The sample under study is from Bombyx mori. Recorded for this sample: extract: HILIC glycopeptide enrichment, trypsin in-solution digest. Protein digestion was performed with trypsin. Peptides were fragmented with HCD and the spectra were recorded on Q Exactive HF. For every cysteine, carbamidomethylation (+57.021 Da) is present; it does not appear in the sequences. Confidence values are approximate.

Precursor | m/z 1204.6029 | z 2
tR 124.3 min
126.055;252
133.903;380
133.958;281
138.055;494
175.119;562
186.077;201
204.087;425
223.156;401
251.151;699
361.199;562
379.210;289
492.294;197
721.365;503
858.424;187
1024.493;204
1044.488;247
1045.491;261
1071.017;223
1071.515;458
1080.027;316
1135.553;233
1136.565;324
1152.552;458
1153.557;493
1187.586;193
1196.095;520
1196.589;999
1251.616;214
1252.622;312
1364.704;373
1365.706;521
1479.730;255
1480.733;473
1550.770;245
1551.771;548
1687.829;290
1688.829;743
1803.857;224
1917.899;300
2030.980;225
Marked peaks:
y1 +R 175.119
y8 1024.493
y9 +Q 1152.552
y10 +V 1251.616
y11 +L 1364.704
y12 +D 1479.730
y13 +A 1550.770
y14 +H 1687.829
b2 +HL 251.151
b3 +Q 379.210
b4 +L 492.294
b6 +ND 721.365
b7 +H 858.424
b9 +AD 1044.488
y18-NH3 2+ 1071.017
b3-H2O 361.199
b13-H2O 1480.733
b14-H2O 1551.771
a2 223.156
b9 M+1 1045.491
y18-NH3 2+ M+1 1071.515
y9 M+1 1153.557
y10 M+1 1252.622
y11 M+1 1365.706
Best hit: HLQLNDHADLVQNACYEVLR
Conf.: almost certain, 99%
PTMs: only the fixed ones | Calculated monoisotopic mass: 2407.1703 Da | Precursor mass error: +8.7 ppm | Share of listed intensity explained: 59% | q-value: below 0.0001 | Observed mass: 2407.191 Da | Residues the ladder does not order: H1-L2, N5-D6, N13-L19